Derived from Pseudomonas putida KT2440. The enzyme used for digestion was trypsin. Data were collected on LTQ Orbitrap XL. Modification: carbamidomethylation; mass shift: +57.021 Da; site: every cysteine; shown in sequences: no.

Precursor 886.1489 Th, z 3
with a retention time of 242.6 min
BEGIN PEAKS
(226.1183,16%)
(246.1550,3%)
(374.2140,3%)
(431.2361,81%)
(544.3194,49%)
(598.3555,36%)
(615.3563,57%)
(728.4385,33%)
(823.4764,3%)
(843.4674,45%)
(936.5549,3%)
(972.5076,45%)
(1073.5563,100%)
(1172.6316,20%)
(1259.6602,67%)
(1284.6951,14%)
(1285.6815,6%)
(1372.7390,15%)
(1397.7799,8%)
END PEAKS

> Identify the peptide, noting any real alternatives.
IKQLDPQINSFISVTEDLALGQAR - almost certain, 99%

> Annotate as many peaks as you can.
y10 at 1073.5563, y4 at 431.2361, y12 at 1259.6602, y6 at 615.3563, y5 at 544.3194, y9 at 972.5076, y8 at 843.4674, b5 at 598.3555, y7 at 728.4385, y11 at 1172.6316, int. PQ at 226.1183, y13 at 1372.7390, b11 at 1284.6951, b12 at 1397.7799, b8 at 936.5549, y3 at 374.2140, y2 at 246.1550, b7 at 823.4764